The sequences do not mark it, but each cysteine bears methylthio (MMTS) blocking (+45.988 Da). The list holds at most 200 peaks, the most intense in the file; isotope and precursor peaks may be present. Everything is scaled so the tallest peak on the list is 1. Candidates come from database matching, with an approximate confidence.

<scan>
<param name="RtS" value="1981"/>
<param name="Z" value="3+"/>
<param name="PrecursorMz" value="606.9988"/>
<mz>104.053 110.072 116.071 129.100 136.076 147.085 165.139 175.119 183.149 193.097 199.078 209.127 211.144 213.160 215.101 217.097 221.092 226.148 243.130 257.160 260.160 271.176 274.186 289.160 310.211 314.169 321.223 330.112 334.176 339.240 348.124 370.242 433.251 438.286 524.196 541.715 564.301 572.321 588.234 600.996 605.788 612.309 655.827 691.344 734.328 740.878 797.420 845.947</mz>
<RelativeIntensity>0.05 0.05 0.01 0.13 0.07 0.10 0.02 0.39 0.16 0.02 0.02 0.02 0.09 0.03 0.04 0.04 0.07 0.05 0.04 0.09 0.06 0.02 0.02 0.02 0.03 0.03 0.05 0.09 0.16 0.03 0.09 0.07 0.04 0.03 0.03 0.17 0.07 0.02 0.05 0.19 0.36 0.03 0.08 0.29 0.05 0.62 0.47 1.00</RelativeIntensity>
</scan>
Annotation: 175.119 [y1 +R] | 612.309 [y5] | 655.827 [y11^2] | 691.344 [y12^2 +A] | 740.878 [y13^2 +V] | 797.420 [y14^2 +I] | 845.947 [y15^2 +P] | 564.301 [y15^3] | 339.240 [b3 +KPI] | 209.127 [b2-17] | 211.144 [b4-17^2] | 600.996 [precursor-18^3] | 213.160 [int IV] | 310.211 [int PIV]
Interpretation: KPIVATQERPSPPQDR
Match confidence: high, 90%
Molecular formula: C78H131N25O25; Theoretical neutral mass: 1817.9748 Da; Precursor error: -0.1 ppm; Matched intensity: 59%; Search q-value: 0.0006; Species: Gallus gallus; Order not fixed by the main ion series: T6-S11, P12-D15

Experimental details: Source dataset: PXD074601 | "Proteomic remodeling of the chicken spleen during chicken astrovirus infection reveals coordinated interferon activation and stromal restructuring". Organism: Gallus gallus. Sample details: strain: specific-pathogen-free White Leghorn; material: spleen; time: 4 days post-infection. The digestion used trypsin. Source instrument: Q Exactive.